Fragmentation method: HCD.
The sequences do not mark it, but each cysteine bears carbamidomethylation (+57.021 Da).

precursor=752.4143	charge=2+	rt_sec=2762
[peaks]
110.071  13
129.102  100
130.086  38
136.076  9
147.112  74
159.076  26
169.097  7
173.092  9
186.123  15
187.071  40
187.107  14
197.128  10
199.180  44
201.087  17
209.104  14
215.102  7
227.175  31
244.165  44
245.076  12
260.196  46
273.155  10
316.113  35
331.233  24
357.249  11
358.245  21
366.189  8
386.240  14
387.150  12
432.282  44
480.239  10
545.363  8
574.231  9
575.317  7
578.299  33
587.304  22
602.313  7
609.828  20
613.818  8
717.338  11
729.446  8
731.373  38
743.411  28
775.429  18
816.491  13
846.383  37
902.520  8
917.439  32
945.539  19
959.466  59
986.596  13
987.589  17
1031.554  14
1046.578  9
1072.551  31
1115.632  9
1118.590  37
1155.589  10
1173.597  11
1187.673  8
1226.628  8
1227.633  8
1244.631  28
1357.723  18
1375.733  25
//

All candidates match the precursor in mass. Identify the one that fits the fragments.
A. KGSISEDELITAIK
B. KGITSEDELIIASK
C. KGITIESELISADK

Answer: A

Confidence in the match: 0.99
Ion assignments: 129.102 (y1-H2O), 130.086 (y1-NH3), 147.112 (y1), 169.097 (b2-NH3), 173.092 (int. TA), 186.123 (b2), 199.180 (int. LI-CO), 227.175 (int. LI), 245.076 (int. ED), 260.196 (y2), 273.155 (b3), 331.233 (y3), 358.245 (a4), 386.240 (b4), 432.282 (y4), 480.239 (b9(2+)), 545.363 (y5), 578.299 (b11-H2O(2+)), 587.304 (b11(2+)), 602.313 (b6), 613.818 (b12-H2O(2+)), 717.338 (b7), 743.411 (parent-H2O(2+)), 846.383 (b8), 902.520 (y8), 959.466 (b9), 1031.554 (y9), 1072.551 (b10), 1118.590 (y10), 1155.589 (b11-H2O), 1173.597 (b11), 1226.628 (b12-H2O), 1227.633 (b12-H2O M+1), 1244.631 (b12), 1357.723 (b13), 1375.733 (y13)